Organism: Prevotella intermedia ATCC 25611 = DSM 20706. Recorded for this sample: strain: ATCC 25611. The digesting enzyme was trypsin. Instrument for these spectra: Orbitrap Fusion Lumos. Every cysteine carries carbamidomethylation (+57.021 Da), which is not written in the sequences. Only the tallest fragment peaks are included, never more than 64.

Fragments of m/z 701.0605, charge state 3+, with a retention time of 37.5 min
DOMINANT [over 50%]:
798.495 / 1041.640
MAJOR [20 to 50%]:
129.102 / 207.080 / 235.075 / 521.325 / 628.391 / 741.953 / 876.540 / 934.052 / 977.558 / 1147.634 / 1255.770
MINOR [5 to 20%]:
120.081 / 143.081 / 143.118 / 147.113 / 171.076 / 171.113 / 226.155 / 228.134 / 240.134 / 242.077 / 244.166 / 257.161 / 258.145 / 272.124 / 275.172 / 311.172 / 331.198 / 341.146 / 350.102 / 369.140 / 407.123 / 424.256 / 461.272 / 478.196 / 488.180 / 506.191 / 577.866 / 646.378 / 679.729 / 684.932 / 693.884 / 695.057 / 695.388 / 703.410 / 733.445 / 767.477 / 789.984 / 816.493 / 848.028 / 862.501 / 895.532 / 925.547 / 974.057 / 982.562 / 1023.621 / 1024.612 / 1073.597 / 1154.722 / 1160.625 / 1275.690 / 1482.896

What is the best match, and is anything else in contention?
1) M[Oxidation]SDGVLNITLPKLNKSVQK [confident, 99%]

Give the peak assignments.
y9 = 1041.640; y14++ = 798.495; y13++ = 741.953; y16++ = 876.540; b2 = 235.075; y9++ = 521.325; y1-H2O = 129.102; y17++ = 934.052; y11 = 1255.770; a2 = 207.080; y11++ = 628.391; y10 = 1154.722; y12++ = 684.932; precursor-NH3+++ = 695.388; LN internal = 228.134; a5 = 478.196; y2-NH3 = 258.145; b3 = 350.102; y7 = 816.493; y15++ = 848.028; y2 = 275.172; y14-NH3++ = 789.984; y10++ = 577.866; y6 = 703.410; PK internal = 226.155; y9-NH3 = 1024.612; precursor-CH4SO+++ = 679.729; y1 = 147.113; DGV internal = 272.124; b4 = 407.123; precursor-H2O+++ = 695.057; y13 = 1482.896; b5 = 506.191; y13-NH3++ = 733.445; y2-H2O = 257.161; y17-NH3++ = 925.547; y4 = 461.272; y9-H2O = 1023.621; b2-CH4SO = 171.076; b5-H2O = 488.180